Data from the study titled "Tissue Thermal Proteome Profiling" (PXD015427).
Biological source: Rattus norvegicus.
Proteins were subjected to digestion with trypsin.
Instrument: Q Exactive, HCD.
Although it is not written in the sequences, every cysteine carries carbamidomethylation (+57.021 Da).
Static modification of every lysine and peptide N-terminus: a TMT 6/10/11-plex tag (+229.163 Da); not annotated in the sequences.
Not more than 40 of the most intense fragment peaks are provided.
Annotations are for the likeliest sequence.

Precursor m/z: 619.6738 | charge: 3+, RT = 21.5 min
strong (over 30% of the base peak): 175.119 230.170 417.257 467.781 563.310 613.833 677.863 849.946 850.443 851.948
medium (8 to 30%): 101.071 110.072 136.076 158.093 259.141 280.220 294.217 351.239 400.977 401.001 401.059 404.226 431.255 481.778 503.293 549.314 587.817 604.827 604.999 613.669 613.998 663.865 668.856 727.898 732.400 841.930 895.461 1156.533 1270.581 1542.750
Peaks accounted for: [(175.12, "y1 +R"), (404.23, "y3 +QT"), (503.29, "y4 +V"), (732.40, "y6 +TQ"), (895.46, "y7 +Y"), (1156.53, "y9 +CT"), (1270.58, "y10 +N"), (294.22, "b1 2+ +K"), (351.24, "b2 2+ +N"), (431.26, "b3 2+ +C"), (481.78, "b4 2+ +T"), (563.31, "b5 2+ +Y"), (613.83, "b6 2+ +T"), (677.86, "b7 2+ +Q"), (158.09, "y1-NH3"), (259.14, "y2-NH3"), (604.83, "b6-H2O 2+"), (668.86, "b7-H2O 2+"), (613.67, "prec-H2O 3+"), (614.00, "prec-NH3 3+"), (101.07, "Imm-Q"), (136.08, "Imm-Y"), (230.17, "whole tag")]
Suggested sequence: KNCTYTQVQTR
Probability: 99%
Runners-up: none close
Mods: only the fixed ones; Molecular formula: C73[13C]8H135N21[15N]2O24S; Mass error: +0.8 ppm; Explained intensity: 54%